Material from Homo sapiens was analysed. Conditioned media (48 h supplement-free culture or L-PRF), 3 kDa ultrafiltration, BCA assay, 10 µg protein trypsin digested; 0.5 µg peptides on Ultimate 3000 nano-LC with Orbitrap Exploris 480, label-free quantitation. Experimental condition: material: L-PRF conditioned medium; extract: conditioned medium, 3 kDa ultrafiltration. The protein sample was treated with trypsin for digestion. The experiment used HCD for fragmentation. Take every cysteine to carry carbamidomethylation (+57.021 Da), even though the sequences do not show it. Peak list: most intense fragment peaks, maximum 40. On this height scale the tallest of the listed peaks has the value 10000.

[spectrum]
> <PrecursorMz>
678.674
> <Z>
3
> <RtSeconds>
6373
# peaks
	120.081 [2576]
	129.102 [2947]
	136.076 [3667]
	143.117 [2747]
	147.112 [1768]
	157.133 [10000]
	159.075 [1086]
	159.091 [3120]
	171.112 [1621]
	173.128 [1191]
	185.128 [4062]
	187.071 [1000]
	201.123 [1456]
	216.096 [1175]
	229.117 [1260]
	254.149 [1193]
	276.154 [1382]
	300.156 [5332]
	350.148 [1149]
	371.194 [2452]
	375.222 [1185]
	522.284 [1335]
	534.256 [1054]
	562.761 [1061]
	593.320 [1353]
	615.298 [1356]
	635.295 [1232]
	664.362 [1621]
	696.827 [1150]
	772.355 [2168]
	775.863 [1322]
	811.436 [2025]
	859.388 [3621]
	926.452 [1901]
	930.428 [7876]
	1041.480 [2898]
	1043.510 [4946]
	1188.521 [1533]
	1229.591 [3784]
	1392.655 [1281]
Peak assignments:
157.133: a2
930.428: y8
300.156: b3
1043.510: y9
185.128: b2
1229.591: y10
136.076: immonium Y
859.388: y7
159.091: immonium W
371.194: b4
772.355: y6
201.123: LS internal
615.298: y10++
775.863: y13++
1392.655: y11
229.117: LD internal
635.295: y5
173.128: LS-CO internal
696.827: y11++
350.148: YW internal
159.075: SA internal
534.256: y4
187.071: DA internal
Ranked matches:
* ALDALSAYWIASHTTEER [very likely, 90%]
Monoisotopic mass: 2032.9854 Da; Matched intensity: 68%; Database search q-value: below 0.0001; Observed mass: 2033.000 Da; Termini: one end was not made by the enzyme